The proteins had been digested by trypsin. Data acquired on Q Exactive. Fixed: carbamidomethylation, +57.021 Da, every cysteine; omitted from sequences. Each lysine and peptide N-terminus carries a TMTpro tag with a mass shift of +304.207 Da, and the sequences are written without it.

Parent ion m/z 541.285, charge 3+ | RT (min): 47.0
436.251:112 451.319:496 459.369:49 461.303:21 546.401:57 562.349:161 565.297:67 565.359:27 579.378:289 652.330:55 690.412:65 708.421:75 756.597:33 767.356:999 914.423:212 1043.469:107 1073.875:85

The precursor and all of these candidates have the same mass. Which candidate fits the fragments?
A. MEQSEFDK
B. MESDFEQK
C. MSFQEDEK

B = MESDFEQK.

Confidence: 99%
Fragment assignments: [(767.36, "b4+"), (451.32, "y1+"), (579.38, "y2+"), (914.42, "b5+"), (562.35, "y2-NH3+"), (436.25, "b1+"), (1043.47, "b6+"), (708.42, "y3+"), (565.30, "b2+"), (690.41, "y3-H2O+"), (652.33, "b3+")]